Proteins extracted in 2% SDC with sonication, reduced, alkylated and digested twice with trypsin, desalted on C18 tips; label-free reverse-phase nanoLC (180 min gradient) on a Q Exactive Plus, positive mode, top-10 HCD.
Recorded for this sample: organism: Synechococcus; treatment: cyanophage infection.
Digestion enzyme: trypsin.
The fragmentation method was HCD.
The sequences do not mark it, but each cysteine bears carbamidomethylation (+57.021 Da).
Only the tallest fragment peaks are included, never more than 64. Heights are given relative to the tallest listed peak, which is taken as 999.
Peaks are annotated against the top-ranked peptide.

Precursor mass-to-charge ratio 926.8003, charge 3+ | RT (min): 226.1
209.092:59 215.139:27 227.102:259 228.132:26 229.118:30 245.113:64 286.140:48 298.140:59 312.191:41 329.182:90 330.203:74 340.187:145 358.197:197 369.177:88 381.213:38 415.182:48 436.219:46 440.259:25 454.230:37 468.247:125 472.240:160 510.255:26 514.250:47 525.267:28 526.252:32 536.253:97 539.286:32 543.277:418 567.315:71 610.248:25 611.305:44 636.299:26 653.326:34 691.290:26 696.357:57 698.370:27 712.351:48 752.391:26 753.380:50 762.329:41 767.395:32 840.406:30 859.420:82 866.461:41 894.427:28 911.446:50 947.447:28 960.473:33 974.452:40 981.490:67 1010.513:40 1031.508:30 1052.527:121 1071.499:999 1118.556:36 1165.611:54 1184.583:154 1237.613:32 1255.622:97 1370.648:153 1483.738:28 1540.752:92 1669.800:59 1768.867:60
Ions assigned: 381.213: y3, 510.255: y4, 611.305: y5, 712.351: y6, 859.420: y7, 974.452: y8, 1071.499: y9, 536.253: y9++, 1184.583: y10, 1255.622: y11, 1370.648: y12, 1483.738: y13, 1540.752: y14, 1669.800: y15, 1768.867: y16, 1118.556: y21++, 245.113: b2, 358.197: b3, 472.240: b4, 543.277: b5, 840.406: b8, 911.446: b9, 1010.513: b10, 1237.613: y11-H2O, 227.102: b2-H2O, 340.187: b3-H2O, 454.230: b4-H2O, 525.267: b5-H2O, 526.252: b5-NH3, 894.427: b9-NH3, 330.203: a3, 215.139: int. TL, 228.132: int. LN, 229.118: int. VE, 286.140: int. VEG, 298.140: int. APE, 329.182: int. TLN, 369.177: int. APEA, 415.182: int. EGLD, 468.247: int. PEAAV, 567.315: int. PEAAVV, 691.290: int. PDFTTE
Putative peptide: (ac)-TTLNAPEAAVVEGLDALPDFTTEAYK, probability 99%
Modified residues: acetylation on the N-terminus; Error: +5.2 ppm